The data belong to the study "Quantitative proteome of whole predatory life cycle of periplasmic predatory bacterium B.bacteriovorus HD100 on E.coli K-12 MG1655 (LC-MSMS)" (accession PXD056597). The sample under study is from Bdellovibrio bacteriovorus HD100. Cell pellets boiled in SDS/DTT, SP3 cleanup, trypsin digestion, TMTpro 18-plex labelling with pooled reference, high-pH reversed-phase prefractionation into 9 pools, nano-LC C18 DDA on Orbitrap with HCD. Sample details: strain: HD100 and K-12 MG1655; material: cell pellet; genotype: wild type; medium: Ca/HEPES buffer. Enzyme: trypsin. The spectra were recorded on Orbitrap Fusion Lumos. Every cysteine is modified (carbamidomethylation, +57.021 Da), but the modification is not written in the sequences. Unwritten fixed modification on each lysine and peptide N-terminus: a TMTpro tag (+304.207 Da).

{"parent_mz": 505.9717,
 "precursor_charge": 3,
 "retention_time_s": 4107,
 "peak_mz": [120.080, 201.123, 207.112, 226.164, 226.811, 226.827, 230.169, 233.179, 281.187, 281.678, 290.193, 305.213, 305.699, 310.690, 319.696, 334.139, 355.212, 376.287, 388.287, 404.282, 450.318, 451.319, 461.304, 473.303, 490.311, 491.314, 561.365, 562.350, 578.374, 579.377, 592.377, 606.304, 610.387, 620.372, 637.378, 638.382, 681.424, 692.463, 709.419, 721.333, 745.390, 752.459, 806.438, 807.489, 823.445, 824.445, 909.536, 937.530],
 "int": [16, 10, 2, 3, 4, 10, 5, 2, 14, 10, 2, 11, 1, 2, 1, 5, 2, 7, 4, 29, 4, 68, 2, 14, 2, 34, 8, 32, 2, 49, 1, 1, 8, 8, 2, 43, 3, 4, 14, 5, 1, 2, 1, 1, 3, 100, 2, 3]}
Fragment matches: 451.32 y1 +K, 226.16 y1^2, 579.38 y2 +Q, 290.19 y2^2, 692.46 y3 +I, 807.49 y4 +D, 404.28 b1 +V, 491.31 b2 +S, 638.38 b3 +F, 709.42 b4 +A, 824.45 b5 +D, 937.53 b6 +I, 561.37 y2-H2O, 562.35 y2-NH3, 281.68 y2-NH3^2, 473.30 b2-H2O, 620.37 b3-H2O, 806.44 b5-H2O, 376.29 a1, 610.39 a3, 681.42 a4, 909.54 a6, 334.14 internal FAD, 120.08 immonium F, 305.21 intact tag
Ranked matches: {"VSFADIQK": "firm"}
Chemical formula: C57[13C]14H116N12[15N]4O19
Theoretical neutral mass: 1514.8954 Da
Error: -1.4 ppm
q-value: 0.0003
Species: Bdellovibrio bacteriovorus
Measured neutral mass: 1514.893 Da